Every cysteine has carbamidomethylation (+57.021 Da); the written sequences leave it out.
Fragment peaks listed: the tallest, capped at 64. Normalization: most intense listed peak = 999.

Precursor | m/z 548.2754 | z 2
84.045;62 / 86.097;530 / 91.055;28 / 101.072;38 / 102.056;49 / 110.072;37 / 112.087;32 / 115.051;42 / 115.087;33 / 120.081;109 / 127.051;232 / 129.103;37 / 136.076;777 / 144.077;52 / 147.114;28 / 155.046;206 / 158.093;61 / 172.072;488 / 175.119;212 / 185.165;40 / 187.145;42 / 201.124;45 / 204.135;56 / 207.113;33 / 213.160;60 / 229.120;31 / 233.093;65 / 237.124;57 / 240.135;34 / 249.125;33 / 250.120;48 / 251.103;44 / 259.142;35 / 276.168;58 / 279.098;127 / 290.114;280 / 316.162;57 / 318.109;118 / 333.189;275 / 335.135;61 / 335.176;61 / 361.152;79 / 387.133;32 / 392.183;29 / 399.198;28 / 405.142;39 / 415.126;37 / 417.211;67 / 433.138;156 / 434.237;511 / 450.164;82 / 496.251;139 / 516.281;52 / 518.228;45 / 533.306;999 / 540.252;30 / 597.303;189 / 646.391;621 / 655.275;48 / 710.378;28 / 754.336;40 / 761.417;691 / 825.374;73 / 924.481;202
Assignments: [(175.119, "y1"), (276.168, "y2"), (333.189, "y3"), (434.237, "y4"), (533.306, "y5"), (646.391, "y6"), (761.417, "y7"), (924.481, "y8"), (172.072, "b2"), (335.135, "b3"), (450.164, "b4"), (158.093, "y1-NH3"), (259.142, "y2-NH3"), (316.162, "y3-NH3"), (417.211, "y4-NH3"), (516.281, "y5-NH3"), (155.046, "b2-NH3"), (318.109, "b3-NH3"), (433.138, "b4-NH3"), (144.077, "a2"), (185.165, "internal IV-CO"), (201.124, "internal VT"), (213.160, "internal IV"), (229.120, "internal DI"), (251.103, "internal YD-CO"), (279.098, "internal YD"), (392.183, "internal YDI"), (86.097, "immonium L/I"), (112.087, "immonium R-NH3"), (136.076, "immonium Y")]
Matches:
#1 GNYDIVTGTR, 99%
Modified residues: none
Calculated monoisotopic mass: 1094.5356 Da
Share of listed intensity explained: 75%
Backbone bonds with an ion: 8 of 9
Protein's organism: Gibberella zeae
Precursor neutral mass: 1094.536 Da

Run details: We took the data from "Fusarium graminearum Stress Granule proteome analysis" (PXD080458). The sample material stems from Fusarium graminearum. The study characterises heat shock-induced stress granule-like structures in the wheat pathogen Fusarium graminearum, using purification followed by RNA-seq and proteomics. Proteins in the stress granule-enriched fraction were compared with whole-cell lysate under heat shock to find putative stress granule components, such as the mRNA export factor FgYra1. Experimental condition: extract: stress granule-enriched fraction. The digestion used trypsin. The peptides were measured on Q Exactive.